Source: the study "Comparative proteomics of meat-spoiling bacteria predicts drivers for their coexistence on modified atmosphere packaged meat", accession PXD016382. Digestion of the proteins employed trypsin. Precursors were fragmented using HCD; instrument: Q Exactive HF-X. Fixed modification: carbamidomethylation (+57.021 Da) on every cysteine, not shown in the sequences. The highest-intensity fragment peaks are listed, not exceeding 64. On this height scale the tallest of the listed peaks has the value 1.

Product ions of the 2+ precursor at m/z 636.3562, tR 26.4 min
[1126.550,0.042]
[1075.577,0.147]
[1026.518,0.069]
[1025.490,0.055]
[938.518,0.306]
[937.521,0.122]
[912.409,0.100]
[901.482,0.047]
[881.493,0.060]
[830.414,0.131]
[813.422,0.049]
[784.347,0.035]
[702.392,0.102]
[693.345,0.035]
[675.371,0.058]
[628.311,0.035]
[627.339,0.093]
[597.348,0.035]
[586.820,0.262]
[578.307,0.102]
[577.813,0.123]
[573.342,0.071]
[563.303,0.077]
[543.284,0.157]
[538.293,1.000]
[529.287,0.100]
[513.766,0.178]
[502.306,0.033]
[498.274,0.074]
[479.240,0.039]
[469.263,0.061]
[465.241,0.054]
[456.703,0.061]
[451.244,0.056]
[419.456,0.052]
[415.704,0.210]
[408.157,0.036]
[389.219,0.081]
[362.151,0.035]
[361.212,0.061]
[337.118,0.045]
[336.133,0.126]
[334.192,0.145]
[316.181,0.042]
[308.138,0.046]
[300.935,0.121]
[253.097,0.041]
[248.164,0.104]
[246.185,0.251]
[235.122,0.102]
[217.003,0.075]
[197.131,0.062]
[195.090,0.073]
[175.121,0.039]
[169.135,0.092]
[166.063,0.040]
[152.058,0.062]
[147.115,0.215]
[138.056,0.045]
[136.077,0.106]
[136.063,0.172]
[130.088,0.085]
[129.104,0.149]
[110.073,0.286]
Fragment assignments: y1 +K = 147.115; y2 +V = 246.185; y3 +D = 361.212; y4 +H = 498.274; y5 +V = 597.348; y9 = 881.493; y10 +G = 938.518; y11 +H = 1075.577; y11^2 = 538.293; y12^2 +P = 586.820; b2 +VP = 197.131; b3 +H = 334.192; b8 = 675.371; b11 +VHD = 1026.518; b11^2 = 513.766; b12^2 +V = 563.303; y1-18 = 129.104; y1-17 = 130.088; y11-18^2 = 529.287; y12-18^2 = 577.813; y12-17^2 = 578.307; b3-18 = 316.181; a2 = 169.135; int HG = 195.090; int PH = 235.122; int HD = 253.097; immonium H = 110.073
Match: VPHGGGGIVHDVK
Estimated probability: 99%
Molecular formula: C56H90N18O16
Precursor mass error: +15.4 ppm
Bonds covered: 9 of 12